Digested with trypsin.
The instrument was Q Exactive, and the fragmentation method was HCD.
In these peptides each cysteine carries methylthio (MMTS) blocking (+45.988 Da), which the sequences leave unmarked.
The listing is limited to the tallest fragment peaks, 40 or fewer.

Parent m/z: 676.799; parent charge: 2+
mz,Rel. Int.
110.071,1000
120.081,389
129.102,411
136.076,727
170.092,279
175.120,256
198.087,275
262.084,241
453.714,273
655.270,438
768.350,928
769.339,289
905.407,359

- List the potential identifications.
  1. NM[Oxidation]SVHLSPCFR [very high, 99%]

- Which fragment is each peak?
  110.071 H immonium | 120.081 F immonium | 175.120 y1 | 198.087 b2-CH4SO | 262.084 b2 | 655.270 y5 | 768.350 y6 | 905.407 y7

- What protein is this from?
  Small ribosomal subunit protein uS17 (RPS11, P62280), residues 108 to 118.